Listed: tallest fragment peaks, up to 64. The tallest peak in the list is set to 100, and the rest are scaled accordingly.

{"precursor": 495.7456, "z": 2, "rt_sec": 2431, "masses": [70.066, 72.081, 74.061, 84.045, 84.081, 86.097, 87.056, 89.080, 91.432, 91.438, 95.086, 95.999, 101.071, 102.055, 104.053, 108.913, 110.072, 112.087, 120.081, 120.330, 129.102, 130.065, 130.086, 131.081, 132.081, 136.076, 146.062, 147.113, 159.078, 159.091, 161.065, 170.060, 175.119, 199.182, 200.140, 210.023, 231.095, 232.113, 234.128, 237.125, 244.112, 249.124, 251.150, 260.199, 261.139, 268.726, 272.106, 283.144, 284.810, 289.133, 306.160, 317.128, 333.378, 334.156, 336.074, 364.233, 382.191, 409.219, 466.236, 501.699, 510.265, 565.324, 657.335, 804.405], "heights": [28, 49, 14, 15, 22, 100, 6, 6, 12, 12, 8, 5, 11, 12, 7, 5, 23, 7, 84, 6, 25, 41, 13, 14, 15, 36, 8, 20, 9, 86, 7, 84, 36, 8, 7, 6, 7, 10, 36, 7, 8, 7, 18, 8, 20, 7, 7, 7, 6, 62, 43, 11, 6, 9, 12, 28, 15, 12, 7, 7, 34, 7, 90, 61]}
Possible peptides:
  WFFTYAR: high, 98%
Mods: none
Elemental formula: C51H63N11O10
Cleavages seen: 5 of 6
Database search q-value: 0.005
Taxon: Mus musculus
Precursor neutral mass: 989.477 Da
Peak identities: 175.12 y1+, 409.22 y3+, 510.27 y4+, 657.34 y5+, 804.41 y6+, 334.16 b2+, 306.16 a2+, 74.06 immonium T, 112.09 immonium R-NH3, 120.08 immonium F, 136.08 immonium Y, 159.09 immonium W

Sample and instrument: Organism(s): Mus musculus. Conditions of this sample: strain: B16F10; material: cells; genotype: stable expression of TurboID-MFN2; extract: streptavidin pull-down of biotinylated proteins. Peptides were produced with trypsin as the protease. Note that the data were acquired on Q Exactive with HCD fragmentation.